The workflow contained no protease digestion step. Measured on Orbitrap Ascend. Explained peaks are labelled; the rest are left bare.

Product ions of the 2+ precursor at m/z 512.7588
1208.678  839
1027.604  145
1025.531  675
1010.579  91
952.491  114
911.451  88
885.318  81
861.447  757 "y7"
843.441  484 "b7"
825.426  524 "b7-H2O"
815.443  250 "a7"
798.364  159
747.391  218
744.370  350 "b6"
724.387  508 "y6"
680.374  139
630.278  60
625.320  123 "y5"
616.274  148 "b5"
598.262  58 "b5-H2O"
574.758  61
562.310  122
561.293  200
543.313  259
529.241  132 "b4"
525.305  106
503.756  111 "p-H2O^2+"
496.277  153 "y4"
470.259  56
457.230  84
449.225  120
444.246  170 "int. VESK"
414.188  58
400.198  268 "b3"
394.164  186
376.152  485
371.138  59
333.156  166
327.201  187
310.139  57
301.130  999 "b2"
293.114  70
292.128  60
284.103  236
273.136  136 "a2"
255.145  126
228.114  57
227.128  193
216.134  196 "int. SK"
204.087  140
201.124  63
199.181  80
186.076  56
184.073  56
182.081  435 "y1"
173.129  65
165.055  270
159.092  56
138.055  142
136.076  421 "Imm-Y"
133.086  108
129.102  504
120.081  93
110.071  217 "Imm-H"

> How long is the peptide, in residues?
It has 8 residues.

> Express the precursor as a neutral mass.
Neutral mass = 2 × (m/z − 1.00728) = 1023.503 Da.

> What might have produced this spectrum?
YHVESKVY 99%

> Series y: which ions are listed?
y1, y4, y5, y6 and y7.

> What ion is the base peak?
m/z 301.130 is b2: the first 2 residues (YH), charge 1+.